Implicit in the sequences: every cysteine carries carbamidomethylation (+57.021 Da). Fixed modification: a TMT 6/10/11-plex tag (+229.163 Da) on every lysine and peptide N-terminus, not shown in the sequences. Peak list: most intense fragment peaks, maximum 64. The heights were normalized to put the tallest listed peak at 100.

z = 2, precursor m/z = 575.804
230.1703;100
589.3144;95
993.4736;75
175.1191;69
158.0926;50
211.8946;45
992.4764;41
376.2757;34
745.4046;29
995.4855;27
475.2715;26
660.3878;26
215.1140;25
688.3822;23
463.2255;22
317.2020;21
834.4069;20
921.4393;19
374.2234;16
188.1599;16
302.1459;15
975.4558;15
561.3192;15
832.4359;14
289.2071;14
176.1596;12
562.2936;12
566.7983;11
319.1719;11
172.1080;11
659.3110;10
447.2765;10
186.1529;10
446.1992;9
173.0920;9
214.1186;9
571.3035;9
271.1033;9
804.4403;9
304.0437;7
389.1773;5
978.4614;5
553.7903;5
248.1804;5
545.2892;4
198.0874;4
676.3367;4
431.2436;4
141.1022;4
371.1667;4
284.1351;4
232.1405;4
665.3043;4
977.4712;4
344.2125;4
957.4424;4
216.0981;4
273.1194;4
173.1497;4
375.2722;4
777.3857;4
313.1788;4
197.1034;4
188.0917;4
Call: SGTNVGSSGR
Probability correct: 0.99
Formula: C42[13C]4H80N15[15N]O18
Monoisotopic mass: 1149.5941 Da
Share of listed intensity explained: 64%
Bonds covered: 9 of 9
Protein's organism: Mus musculus
Observed mass: 1149.593 Da
Termini: one end was not made by the enzyme
Order not fixed by the main ion series: none
Fragment ions:
mz,ion
175.1191,y1
232.1405,y2
319.1719,y3
463.2255,y5
562.2936,y6
676.3367,y7
777.3857,y8
834.4069,y9
317.2020,b1
374.2234,b2
475.2715,b3
589.3144,b4
688.3822,b5
745.4046,b6
832.4359,b7
158.0926,y1-NH3
215.1140,y2-NH3
302.1459,y3-NH3
389.1773,y4-NH3
446.1992,y5-NH3
659.3110,y7-NH3
571.3035,b4-H2O
289.2071,a1
447.2765,a3
561.3192,a4
660.3878,a5
804.4403,a7
566.7983,precursor-H2O++
198.0874,int TN-H2O
214.1186,int NV
216.0981,int TN
273.1194,int GTN
230.1703,tag ion

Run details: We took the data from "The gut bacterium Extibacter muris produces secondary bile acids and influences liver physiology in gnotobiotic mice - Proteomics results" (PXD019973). Organism: Mus musculus. Liver lysed in urea/CHAPS buffer, desalted, TMT-10-plex labelled; nano-UPLC (C18, 150 min gradient) on Q Exactive HF; search against mouse UniProt in ProteomeDiscoverer 2.2. Experimental condition: material: liver. Digestion of the proteins employed trypsin. Tandem mass spectra were obtained on Q Exactive HF.